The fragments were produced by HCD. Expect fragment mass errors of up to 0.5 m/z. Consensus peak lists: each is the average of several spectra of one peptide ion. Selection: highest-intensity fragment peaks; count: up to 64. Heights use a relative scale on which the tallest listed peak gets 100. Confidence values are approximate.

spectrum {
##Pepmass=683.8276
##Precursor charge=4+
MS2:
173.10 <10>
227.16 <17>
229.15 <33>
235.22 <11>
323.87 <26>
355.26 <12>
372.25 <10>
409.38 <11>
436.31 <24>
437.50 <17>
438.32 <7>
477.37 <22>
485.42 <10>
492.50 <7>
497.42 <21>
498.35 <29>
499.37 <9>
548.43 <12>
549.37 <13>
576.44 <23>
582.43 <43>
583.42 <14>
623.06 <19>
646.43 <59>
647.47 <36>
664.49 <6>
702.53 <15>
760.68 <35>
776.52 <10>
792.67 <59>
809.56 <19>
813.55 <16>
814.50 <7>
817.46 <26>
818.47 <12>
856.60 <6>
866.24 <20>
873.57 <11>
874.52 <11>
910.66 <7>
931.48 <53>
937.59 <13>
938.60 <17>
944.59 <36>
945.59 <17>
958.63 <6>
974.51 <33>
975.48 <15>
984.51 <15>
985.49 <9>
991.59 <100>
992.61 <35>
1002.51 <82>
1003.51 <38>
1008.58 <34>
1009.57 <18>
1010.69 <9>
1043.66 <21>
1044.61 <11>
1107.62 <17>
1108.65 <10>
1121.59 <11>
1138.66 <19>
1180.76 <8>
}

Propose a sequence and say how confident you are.
RPEDFGDGGAFPEIHVAQYPLGM[Oxidation]GR
Conf.: 99%

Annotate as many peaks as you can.
355.26 (a3), 409.38 (b7++), 436.31 (y4), 498.35 (b4), 499.37 (b4 iso1), 549.37 (y5), 623.06 (y11++), 646.43 (y6), 702.53 (b6), 792.67 (y14++), 809.56 (y7), 813.55 (b15++), 817.46 (b7), 818.47 (b7 iso1), 866.24 (y15++), 931.48 (b9), 937.59 (y8), 958.63 (y18++), 974.51 (a10), 984.51 (b10-H2O), 991.59 (y9-NH3), 992.61 (y9-NH3 iso1), 1002.51 (b10), 1003.51 (b10 iso1), 1008.58 (y9), 1009.57 (y9 iso1), 1107.62 (y10), 1108.65 (y10 iso1), 1121.59 (a11)

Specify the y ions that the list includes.
y4, y5, y6, y7, y8, y9, y10, y11, y14, y15 and y18.

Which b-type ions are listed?
b4, b6, b7, b9, b10 and b15.

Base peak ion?
Ion y9-NH3 is the peak at m/z 991.59: the last 9 residues (AQYPLGMGR), charge 1+ after loss of ammonia.